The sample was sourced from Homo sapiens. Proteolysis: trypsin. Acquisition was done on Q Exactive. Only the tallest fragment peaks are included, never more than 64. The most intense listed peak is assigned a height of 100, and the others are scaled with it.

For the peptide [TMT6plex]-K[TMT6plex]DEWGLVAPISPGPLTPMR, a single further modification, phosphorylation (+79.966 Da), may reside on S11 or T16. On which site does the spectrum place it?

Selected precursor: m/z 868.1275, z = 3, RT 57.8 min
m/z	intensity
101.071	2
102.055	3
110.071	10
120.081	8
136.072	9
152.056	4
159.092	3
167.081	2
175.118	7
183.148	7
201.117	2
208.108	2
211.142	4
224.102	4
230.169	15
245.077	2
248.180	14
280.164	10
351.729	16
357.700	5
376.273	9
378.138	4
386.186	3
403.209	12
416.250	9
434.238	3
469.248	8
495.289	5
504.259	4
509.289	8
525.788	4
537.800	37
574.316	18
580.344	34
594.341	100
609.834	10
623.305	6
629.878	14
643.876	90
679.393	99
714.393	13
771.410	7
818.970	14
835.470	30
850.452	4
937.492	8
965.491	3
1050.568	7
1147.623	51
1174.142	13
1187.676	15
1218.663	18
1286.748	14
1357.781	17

Ion(s) y6(2+) at 357.700, y6 at 714.393 and y7 at 771.410: match for S11, no match for T16. S11 bears the modification, and the peptide is [TMT6plex]-K[TMT6plex]DEWGLVAPIS[Phospho]PGPLTPMR.

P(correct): 99%
Fragment annotation:
594.341  b6(2+)
679.393  b8(2+)
643.876  b7(2+)
1147.623  y11-98
537.800  b5(2+)
835.470  precursor-98(3+)
574.316  y11-98(2+)
1218.663  y12-98
1357.781  b8
351.729  b2(2+)
1187.676  b6
230.169  whole tag
1286.748  b7
818.970  b11-98(2+)
714.393  y6
403.209  y3
609.834  y12-98(2+)
416.250  b3(2+)
937.492  y9-98
469.248  y9-98(2+)
509.289  b4(2+)
183.148  int PI-28
771.410  y7
1050.568  y10-98
175.118  y1
623.305  y11(2+)
357.700  y6(2+)
504.259  y4
525.788  y10-98(2+)
850.452  y8-18
211.142  int PI
378.138  int PIS[Phospho]
159.092  imm W
102.055  imm E
386.186  y3-17
245.077  int DE